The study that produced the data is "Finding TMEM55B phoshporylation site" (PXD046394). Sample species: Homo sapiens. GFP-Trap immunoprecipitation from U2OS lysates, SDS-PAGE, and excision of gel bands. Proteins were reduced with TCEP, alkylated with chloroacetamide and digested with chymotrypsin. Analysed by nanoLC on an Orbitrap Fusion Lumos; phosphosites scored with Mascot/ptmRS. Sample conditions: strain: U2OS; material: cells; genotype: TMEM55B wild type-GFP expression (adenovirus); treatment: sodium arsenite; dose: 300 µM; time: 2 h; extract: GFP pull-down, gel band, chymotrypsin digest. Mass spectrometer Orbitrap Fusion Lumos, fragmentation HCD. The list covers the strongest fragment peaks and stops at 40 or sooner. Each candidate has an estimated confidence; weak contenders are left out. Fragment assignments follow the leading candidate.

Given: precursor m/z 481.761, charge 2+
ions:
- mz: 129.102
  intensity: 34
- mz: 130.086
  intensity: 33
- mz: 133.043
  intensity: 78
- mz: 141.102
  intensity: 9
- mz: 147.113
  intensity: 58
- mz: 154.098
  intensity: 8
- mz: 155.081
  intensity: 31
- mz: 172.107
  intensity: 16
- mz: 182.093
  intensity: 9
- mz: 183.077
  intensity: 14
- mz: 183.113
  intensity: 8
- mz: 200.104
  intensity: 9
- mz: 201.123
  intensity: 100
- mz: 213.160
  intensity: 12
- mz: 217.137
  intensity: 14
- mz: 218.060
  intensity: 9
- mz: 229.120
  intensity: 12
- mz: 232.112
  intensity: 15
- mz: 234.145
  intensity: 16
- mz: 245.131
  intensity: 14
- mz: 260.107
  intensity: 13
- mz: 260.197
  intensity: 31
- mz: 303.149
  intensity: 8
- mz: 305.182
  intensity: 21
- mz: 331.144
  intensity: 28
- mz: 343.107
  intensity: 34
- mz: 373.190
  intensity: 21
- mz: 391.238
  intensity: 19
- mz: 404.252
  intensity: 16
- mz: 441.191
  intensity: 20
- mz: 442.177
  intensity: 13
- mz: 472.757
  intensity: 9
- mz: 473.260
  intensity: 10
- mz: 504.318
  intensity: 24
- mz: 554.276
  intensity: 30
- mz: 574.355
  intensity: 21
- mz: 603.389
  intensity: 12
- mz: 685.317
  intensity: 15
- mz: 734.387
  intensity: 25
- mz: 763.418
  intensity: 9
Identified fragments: 147.113 -> y1+ +K, 260.197 -> y2+ +I, 391.238 -> y3+ +M, 504.318 -> y4+ +L, 603.389 -> y5+ +V, 763.418 -> y6+ +C[Carbamidomethyl], 200.104 -> b2+ +QA, 129.102 -> y1-H2O+, 130.086 -> y1-NH3+, 182.093 -> b2-H2O+, 183.077 -> b2-NH3+, 343.107 -> b3-NH3+, 441.191 -> b4-H2O+, 442.177 -> b4-NH3+, 554.276 -> b5-H2O+, 685.317 -> b6-H2O+, 172.107 -> a2+, 472.757 -> prec-H2O++, 213.160 -> int(VL), 217.137 -> int(LM-CO), 232.112 -> int(C[Carbamidomethyl]V-CO), 245.131 -> int(LM), 260.107 -> int(C[Carbamidomethyl]V), 331.144 -> int(AC[Carbamidomethyl]V), 373.190 -> int(C[Carbamidomethyl]VL), 133.043 -> imm C(cam), 473.260 -> prec-H2O++ iso1
Ranked matches:
* QAC[Carbamidomethyl]VLMIK	0.99
Calculated mass: 961.5089 Da
Share of listed intensity explained: 68%
From protein: Myosin-9 (MYH9, P35579)
Location: 738-745
Taxon: Homo sapiens
Order not shown by the fragments: Q1-A2